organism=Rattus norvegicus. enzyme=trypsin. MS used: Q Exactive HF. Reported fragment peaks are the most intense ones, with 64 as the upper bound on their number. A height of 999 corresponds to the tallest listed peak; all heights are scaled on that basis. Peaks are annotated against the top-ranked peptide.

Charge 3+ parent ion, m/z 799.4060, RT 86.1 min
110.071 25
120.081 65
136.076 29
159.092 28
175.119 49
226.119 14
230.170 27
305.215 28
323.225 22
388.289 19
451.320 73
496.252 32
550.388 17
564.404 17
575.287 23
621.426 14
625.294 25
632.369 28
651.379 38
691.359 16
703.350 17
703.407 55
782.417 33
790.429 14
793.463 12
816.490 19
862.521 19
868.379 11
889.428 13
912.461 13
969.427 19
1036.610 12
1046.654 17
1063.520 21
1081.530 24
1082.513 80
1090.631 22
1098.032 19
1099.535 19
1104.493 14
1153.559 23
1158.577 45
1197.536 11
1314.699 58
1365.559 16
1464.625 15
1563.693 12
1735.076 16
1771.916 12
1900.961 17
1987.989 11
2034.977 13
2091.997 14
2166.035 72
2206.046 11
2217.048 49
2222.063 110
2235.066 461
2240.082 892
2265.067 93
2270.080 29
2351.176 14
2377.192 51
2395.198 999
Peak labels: none made
Match: no reliable match
Precursor neutral mass: 2395.196 Da